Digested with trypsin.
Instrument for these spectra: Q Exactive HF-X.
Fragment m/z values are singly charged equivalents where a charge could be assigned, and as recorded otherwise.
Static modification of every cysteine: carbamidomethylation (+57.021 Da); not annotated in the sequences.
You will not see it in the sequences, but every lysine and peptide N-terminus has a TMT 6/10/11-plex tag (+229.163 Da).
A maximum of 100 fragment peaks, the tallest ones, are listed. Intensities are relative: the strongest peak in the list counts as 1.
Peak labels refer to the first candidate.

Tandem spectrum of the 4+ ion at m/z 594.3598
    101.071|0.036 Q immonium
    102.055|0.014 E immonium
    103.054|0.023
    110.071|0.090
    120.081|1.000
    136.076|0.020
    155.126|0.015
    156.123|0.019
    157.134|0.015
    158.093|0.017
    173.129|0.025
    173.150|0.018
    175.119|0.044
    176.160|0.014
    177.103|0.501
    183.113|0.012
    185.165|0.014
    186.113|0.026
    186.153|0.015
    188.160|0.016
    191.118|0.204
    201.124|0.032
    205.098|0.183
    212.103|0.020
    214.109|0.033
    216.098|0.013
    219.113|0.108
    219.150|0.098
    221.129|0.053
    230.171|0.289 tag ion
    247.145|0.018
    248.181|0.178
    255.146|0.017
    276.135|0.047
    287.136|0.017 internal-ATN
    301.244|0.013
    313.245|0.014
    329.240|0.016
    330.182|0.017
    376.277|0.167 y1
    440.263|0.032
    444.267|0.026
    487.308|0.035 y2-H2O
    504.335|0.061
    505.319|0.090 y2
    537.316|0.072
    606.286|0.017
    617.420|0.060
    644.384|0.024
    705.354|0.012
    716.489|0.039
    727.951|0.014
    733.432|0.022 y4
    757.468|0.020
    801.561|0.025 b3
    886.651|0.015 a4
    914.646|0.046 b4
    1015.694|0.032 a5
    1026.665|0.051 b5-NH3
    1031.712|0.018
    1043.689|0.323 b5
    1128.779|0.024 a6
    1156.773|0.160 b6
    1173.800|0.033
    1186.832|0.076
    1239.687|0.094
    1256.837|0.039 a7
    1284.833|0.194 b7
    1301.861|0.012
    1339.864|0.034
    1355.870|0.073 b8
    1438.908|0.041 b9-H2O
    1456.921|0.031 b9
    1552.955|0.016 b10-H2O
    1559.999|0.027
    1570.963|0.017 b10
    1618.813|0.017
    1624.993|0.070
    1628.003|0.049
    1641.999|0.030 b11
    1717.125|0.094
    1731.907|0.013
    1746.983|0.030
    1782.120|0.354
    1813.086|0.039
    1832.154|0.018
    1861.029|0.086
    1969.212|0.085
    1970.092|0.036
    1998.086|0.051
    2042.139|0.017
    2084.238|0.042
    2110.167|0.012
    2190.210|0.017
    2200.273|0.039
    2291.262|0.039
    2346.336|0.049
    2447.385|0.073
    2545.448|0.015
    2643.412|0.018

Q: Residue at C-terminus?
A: Residue: lysine (K).

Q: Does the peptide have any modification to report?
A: No reportable modification.

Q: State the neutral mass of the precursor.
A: Taking the proton mass 1.00728 off the m/z and then multiplying by 4 gives 2373.410 Da.

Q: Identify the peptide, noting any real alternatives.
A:
  LKTIEIQATNALDEK: 0.99

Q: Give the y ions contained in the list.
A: y1, y2 and y4.

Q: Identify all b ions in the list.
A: b3, b4, b5, b6, b7, b8, b9, b10 and b11.

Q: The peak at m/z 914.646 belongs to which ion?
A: The peak at m/z 914.646 is assigned to b4, which represents the first 4 residues (LKTI), charge 1+.

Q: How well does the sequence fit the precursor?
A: From the calculated m/z, 594.3595, an error of +0.6 ppm follows.